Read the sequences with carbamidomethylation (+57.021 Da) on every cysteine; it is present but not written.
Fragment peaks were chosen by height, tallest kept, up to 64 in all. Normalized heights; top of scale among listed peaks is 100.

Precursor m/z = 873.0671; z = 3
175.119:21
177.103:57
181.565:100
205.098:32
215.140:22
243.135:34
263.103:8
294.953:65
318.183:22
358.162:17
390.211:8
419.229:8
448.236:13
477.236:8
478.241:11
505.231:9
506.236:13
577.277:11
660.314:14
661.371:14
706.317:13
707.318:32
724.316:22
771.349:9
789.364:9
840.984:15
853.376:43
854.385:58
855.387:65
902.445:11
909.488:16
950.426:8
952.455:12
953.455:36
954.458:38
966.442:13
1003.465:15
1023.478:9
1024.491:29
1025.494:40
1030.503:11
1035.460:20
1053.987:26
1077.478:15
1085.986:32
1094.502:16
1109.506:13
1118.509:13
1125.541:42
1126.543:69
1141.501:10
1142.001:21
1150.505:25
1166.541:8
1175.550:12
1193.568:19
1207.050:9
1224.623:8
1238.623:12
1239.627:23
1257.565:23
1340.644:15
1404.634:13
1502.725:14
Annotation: 175.12 (y1), 177.10 (a2), 205.10 (b2), 318.18 (b3), 358.16 (internal-LED), 448.24 (y3), 577.28 (y4), 660.31 (y5-CH4SO), 724.32 (y5), 771.35 (y11++), 789.36 (y6-CH4SO), 902.45 (y7-CH4SO), 966.44 (y7), 1003.47 (y16-CH4SO++), 1030.50 (y8-CH4SO), 1035.46 (y16++), 1053.99 (y17-CH4SO++), 1077.48 (y8-NH3), 1085.99 (y17++), 1094.50 (y8), 1118.51 (y18-CH4SO++), 1141.50 (y18-H2O++), 1142.00 (y18-H2O++ isotope), 1150.51 (y18++), 1193.57 (y9-CH4SO), 1207.05 (y19++), 1257.57 (y9), 1340.64 (y10-CH4SO), 1404.63 (y10)
Call: GFLETGNLEDHFYQLEM(+15.99)ELCR (firm)
PTMs: oxidation on M17 | Precursor mass error: +6.5 ppm | Explained intensity: 37% | Backbone bonds with an ion: 13 of 20 | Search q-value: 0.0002 | Protein match: V-type proton ATPase subunit d (VMA6, P32366) | Protein's organism: Saccharomyces cerevisiae | Precursor neutral mass: 2616.179 Da

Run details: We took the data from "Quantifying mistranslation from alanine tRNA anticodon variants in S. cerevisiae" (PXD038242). Organism of origin: Saccharomyces cerevisiae. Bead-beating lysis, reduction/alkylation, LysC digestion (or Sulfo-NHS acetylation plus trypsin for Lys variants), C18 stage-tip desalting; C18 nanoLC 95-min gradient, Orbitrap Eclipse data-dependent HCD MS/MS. Sample details: material: cells; medium: medium lacking leucine and uracil. Digest: trypsin. Data were collected with HCD fragmentation on Orbitrap Eclipse.